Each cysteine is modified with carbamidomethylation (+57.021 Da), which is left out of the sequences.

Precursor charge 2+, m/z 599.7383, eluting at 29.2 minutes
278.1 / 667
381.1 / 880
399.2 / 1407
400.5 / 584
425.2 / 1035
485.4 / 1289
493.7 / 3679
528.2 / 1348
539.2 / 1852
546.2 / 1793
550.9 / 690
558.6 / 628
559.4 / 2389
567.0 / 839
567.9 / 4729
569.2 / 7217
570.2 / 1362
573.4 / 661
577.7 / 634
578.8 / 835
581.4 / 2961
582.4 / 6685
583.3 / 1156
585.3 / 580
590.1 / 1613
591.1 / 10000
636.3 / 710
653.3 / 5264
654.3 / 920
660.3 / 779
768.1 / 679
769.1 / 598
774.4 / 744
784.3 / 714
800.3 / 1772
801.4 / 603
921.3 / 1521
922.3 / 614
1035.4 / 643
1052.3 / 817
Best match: (pyro)-QTWM(ox)NNM(ox)MK
Chance of being right: 95%
Modifications: cyclisation to pyroglutamate on the N-terminus, oxidation on M4 and oxidation on M7 | Chemical formula: C49H75N13O16S3 | Calculated monoisotopic mass: 1197.4617 Da | Intensity explained: 50% | Backbone bonds with an ion: 7 of 8 | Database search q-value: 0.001 | Protein match: DNA topoisomerase 2-beta (TOP2B, Q02880) | Position in protein: 213-221 | Protein's organism: Homo sapiens | Measured neutral mass: 1197.462 Da | Order not shown by the fragments: Q1-T2
Peak labels:
  278.1 y2
  381.1 b3-H2O
  399.2 b3
  425.2 y3
  493.7 y7++
  528.2 b4-H2O
  539.2 y4
  546.2 b4
  591.1 parent-H2O++
  636.3 y5-NH3
  653.3 y5
  654.3 y5 13C
  660.3 b5
  774.4 b6
  800.3 y6
  801.4 y6 13C
  921.3 b7
  922.3 b7 13C
  1035.4 b8-NH3
  1052.3 b8

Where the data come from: Taxon: Homo sapiens. Recorded for this sample: strain: HEK293 (protein source); material: recombinant deubiquitinated TOP2B protein, gel band; method: nano C18 LC-MS/MS, LTQ-Orbitrap Velos Pro, CID top-10. The digestion used trypsin. Acquired with CID fragmentation. Fragment tolerance: 0.5 m/z.